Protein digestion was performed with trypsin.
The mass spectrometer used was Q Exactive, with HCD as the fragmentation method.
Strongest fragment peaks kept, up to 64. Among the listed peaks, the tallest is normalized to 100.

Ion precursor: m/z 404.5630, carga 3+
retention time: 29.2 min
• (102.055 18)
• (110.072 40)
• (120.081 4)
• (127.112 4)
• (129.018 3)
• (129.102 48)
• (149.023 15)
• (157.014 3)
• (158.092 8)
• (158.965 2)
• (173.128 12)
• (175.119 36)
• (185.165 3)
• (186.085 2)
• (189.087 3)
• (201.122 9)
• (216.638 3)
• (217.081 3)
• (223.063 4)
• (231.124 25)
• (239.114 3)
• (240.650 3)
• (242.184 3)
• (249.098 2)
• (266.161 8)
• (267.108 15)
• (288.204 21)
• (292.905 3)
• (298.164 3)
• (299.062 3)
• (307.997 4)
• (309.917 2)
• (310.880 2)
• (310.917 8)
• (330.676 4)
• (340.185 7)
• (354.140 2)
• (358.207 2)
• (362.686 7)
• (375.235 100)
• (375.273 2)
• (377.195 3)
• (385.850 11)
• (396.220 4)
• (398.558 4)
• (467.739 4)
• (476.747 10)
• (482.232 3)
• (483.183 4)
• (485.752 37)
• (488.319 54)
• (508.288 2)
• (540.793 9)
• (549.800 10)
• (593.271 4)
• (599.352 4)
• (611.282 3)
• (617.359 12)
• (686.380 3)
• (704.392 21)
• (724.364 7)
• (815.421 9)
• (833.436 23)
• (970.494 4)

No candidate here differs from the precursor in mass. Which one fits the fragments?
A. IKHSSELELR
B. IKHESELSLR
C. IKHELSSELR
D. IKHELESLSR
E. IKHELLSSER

B. Tally of matched b and y ions: 7 for A, 15 for B, 9 for C, 9 for D and 8 for E.

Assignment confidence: 99%
Assignments: 375.235 y3 | 488.319 y4 | 110.072 imm(H) | 485.752 y8^2 | 175.119 y1 | 833.436 y7 | 704.392 y6 | 288.204 y2 | 102.055 imm(E) | 267.108 internal-HE | 617.359 y5 | 173.128 internal-LS-CO | 549.800 y9^2 | 476.747 y8-H2O^2 | 201.122 internal-LS | 815.421 y7-H2O | 540.793 y9-H2O^2 | 158.092 y1-NH3 | 266.161 internal-KH | 724.364 b6 | 362.686 b6^2 | 398.558 precursor-H2O^3 | 599.352 y5-H2O | 483.183 internal-HESE | 970.494 y8 | 189.087 internal-ES-CO | 686.380 y6-H2O | 298.164 b5^2 | 239.114 internal-HE-CO | 217.081 internal-ES | 242.184 b2 | 508.288 b4 | 354.140 internal-HES | 249.098 internal-HE-H2O | 358.207 y3-NH3